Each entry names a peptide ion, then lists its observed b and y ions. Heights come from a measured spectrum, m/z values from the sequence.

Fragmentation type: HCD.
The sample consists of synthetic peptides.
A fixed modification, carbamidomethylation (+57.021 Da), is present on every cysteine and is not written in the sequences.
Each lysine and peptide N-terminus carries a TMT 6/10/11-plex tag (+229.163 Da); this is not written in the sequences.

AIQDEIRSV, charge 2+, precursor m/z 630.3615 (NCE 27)
205.118 10 y(2)
301.207 18 b(1)
361.219 4 y(3)
414.291 15 b(2)
474.303 99 y(4)
528.306 61 b(7)^2
542.350 9 b(3)
571.822 17 b(8)^2
603.346 89 y(5)
657.377 100 b(4)
718.373 4 y(6)
786.419 74 b(5)
846.432 8 y(7)
899.504 10 b(6)
959.516 11 y(8)

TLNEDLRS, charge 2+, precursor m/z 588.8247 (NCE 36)
262.151 3 y(2)
331.218 11 b(1)
375.235 89 y(3)
444.302 9 b(2)
490.262 4 y(4)
536.303 5 b(7)^2
558.345 10 b(3)
687.387 14 b(4)
733.348 3 y(6)
802.414 100 b(5)
846.432 6 y(7)
915.498 6 b(6)

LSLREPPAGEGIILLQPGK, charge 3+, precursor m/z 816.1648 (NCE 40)
265.679 5 y(3)^2
343.254 5 b(1)
350.239 4 b(4)^2
376.276 20 y(1)
414.761 2 b(5)^2
430.286 3 b(2)
433.297 20 y(2)
463.287 1 b(6)^2
511.813 1 b(7)^2
530.350 100 y(3)
543.370 2 b(3)
547.332 2 b(8)^2
575.843 2 b(9)^2
640.364 18 b(10)^2
658.409 8 y(4)
668.875 58 b(11)^2
699.471 4 b(4)
725.417 56 b(12)^2
771.493 9 y(5)
781.959 38 b(13)^2
828.514 7 b(5)
838.501 14 b(14)^2
884.577 6 y(6)
895.043 2 b(15)^2
959.072 1 b(16)^2
997.661 3 y(7)
1093.657 1 b(8)
1150.678 1 b(9)
1279.721 3 b(10)
1336.742 13 b(11)
1449.826 7 b(12)
1562.910 2 b(13)
1675.994 1 b(14)

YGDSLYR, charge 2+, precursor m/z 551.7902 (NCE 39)
175.119 96 y(1)
327.166 2 y(5)^2
338.182 7 y(2)
393.234 14 b(1)
450.255 7 b(2)
451.266 6 y(3)
538.298 100 y(4)
565.282 87 b(3)
652.314 72 b(4)
653.325 20 y(5)
710.347 15 y(6)
765.398 45 b(5)
928.461 15 b(6)

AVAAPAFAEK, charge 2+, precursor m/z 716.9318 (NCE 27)
301.207 43 b(1)
376.276 32 y(1)
400.276 54 b(2)
446.260 6 y(6)^2
471.313 53 b(3)
481.779 2 y(7)^2
505.318 10 y(2)
542.350 100 b(4)
576.355 12 y(3)
639.403 2 b(5)
710.440 4 b(6)
723.424 4 y(4)
794.461 2 y(5)
857.508 3 b(7)
891.514 43 y(6)
928.545 2 b(8)
962.551 11 y(7)
1033.588 14 y(8)
1057.588 5 b(9)
1132.656 7 y(9)

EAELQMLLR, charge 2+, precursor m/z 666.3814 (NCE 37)
175.119 92 y(1)
288.203 9 y(2)
359.213 39 b(1)
401.287 6 y(3)
430.250 17 b(2)
532.328 8 y(4)
559.292 63 b(3)
660.386 9 y(5)
672.377 41 b(4)
773.470 34 y(6)
800.435 100 b(5)
902.513 13 y(7)
931.476 67 b(6)
973.550 47 y(8)
1044.560 31 b(7)
1157.644 17 b(8)

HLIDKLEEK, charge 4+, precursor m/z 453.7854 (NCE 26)
184.118 6 b(1)^2
240.660 14 b(2)^2
297.202 13 b(3)^2
317.684 2 y(3)^2
354.716 34 b(4)^2
355.899 100 b(5)^3
367.229 68 b(1)
374.226 2 y(4)^2
376.276 41 y(1)
393.594 32 b(6)^3
436.608 30 b(7)^3
444.943 2 y(7)^3
479.622 5 b(8)^3
480.313 73 b(2)
505.318 92 y(2)
533.345 50 b(5)^2
552.855 28 y(5)^2
589.887 16 b(6)^2
593.397 3 b(3)
610.369 99 y(6)^2
634.361 56 y(3)
654.408 7 b(7)^2
666.911 18 y(7)^2
708.424 5 b(4)
723.453 1 y(8)^2
747.445 12 y(4)

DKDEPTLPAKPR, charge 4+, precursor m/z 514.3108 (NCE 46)
175.119 20 y(1)
272.172 24 y(2)
345.197 18 b(1)
351.731 5 b(2)^2
399.263 24 y(5)^2
409.245 100 b(3)^2
455.805 5 y(6)^2
473.766 60 b(4)^2
506.329 2 y(7)^2
522.292 15 b(5)^2
554.856 11 y(8)^2
570.682 1 y(11)^3
572.816 22 b(6)^2
619.377 3 y(9)^2
627.375 2 b(11)^3
700.467 7 y(4)
797.519 54 y(5)
817.482 6 b(3)
855.519 1 y(11)^2
910.604 7 y(6)
946.525 4 b(4)
1011.651 5 y(7)
1108.704 11 y(8)
1144.625 1 b(6)
1237.747 2 y(9)
1352.774 1 y(10)